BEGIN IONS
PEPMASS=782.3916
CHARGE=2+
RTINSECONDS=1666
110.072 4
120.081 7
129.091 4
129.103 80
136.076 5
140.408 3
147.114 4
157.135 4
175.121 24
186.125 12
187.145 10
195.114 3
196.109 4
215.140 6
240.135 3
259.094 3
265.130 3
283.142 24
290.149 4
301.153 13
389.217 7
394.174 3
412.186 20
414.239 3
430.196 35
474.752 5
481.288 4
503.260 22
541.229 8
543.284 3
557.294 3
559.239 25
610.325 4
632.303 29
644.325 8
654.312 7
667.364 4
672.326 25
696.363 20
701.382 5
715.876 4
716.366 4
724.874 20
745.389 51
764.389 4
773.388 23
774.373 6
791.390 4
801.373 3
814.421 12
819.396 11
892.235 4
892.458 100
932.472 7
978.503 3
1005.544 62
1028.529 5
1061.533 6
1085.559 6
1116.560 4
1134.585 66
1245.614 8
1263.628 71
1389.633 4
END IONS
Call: DGKEELFLENVDR
ID confidence: 99%
PTMs: none; Formula: C67H106N18O25; Residues the ladder does not order: none
Labelled peaks:
* 120.081 = imm F
* 175.121 = y1
* 186.125 = GK internal
* 259.094 = EE internal
* 283.142 = b3-H2O
* 290.149 = y2
* 301.153 = b3
* 389.217 = y3
* 412.186 = b4-H2O
* 430.196 = b4
* 503.260 = y4
* 541.229 = b5-H2O
* 559.239 = b5
* 632.303 = y5
* 644.325 = a6
* 654.312 = b6-H2O
* 672.326 = b6
* 696.363 = y11++
* 715.876 = y12-H2O++
* 716.366 = y12-NH3++
* 724.874 = y12++
* 745.389 = y6
* 773.388 = p-H2O++
* 801.373 = b7-H2O
* 819.396 = b7
* 892.458 = y7
* 932.472 = b8
* 1005.544 = y8
* 1061.533 = b9
* 1116.560 = y9-H2O
* 1134.585 = y9
* 1245.614 = y10-H2O
* 1263.628 = y10

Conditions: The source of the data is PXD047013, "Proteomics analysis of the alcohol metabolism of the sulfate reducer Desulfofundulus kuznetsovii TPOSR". The origin of the sample is Desulfofundulus sp. TPOSR. The sample: strain: TPOSR (DSM 110707); genome: GCF_011393055.1; material: cells; treatment: methanol (20 mM) as electron donor; time: mid-exponential phase. Digest: trypsin. Fragment spectra were generated by HCD and measured on Orbitrap Exploris 480.